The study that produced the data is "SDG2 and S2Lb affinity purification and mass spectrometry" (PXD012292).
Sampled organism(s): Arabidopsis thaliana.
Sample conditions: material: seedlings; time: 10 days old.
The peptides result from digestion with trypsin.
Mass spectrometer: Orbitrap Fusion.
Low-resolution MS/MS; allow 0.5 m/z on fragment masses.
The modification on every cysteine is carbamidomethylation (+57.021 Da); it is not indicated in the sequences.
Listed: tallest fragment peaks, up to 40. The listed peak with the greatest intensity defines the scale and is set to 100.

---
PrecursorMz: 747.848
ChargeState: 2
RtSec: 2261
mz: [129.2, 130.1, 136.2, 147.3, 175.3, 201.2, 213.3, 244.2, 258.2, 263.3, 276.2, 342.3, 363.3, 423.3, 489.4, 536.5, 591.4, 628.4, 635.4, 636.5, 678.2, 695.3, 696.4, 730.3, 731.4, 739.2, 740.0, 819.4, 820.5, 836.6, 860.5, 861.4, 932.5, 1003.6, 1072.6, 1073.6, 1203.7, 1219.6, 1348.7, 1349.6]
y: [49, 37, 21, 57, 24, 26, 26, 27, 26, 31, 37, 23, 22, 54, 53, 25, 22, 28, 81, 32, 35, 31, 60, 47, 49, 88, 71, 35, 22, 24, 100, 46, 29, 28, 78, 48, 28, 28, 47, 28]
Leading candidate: no confident match